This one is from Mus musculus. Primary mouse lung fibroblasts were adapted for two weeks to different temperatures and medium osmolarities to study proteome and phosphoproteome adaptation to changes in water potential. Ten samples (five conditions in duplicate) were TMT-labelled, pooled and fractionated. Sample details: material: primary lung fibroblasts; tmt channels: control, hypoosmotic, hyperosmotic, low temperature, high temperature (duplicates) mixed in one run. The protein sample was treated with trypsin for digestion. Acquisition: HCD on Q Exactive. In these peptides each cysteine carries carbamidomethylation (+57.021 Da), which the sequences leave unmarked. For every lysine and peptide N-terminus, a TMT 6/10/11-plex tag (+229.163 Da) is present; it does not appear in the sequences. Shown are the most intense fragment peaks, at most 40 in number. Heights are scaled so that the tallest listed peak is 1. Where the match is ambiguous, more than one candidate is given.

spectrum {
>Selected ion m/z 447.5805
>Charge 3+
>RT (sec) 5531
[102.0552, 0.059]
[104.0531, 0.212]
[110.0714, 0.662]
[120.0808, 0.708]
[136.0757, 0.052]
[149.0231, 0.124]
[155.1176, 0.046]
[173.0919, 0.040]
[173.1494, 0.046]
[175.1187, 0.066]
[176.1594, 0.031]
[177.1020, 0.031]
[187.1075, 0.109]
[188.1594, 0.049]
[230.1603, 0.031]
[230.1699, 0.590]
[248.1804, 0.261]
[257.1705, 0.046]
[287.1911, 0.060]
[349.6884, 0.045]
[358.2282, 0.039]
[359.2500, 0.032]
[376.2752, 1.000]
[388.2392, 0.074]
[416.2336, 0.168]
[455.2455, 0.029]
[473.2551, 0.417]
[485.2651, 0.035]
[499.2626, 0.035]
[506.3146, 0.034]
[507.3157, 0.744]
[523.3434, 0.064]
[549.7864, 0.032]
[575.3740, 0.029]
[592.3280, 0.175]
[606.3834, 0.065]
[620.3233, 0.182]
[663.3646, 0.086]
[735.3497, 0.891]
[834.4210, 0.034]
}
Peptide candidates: {"GEGFDVMK": 0.99}
Mods: only the fixed ones | Theoretical neutral mass: 1339.7212 Da | Matched intensity: 73% | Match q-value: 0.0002 | From protein: Developmentally-regulated GTP-binding protein 2 (Drg2, Q9QXB9) | Residues: 52-59 | Species: Mus musculus | Measured neutral mass: 1339.720 Da | Stretches of unproven order: none
Marked peaks:
imm E 102.0552
imm M 104.0531
imm F 120.0808
tag ion 230.1699
b1 287.1911
y1-NH3 359.2500
y1 376.2752
a2 388.2392
b2 416.2336
b3-H2O 455.2455
b3 473.2551
y2 507.3157
a4 592.3280
y3 606.3834
b4 620.3233
b5 735.3497
b6 834.4210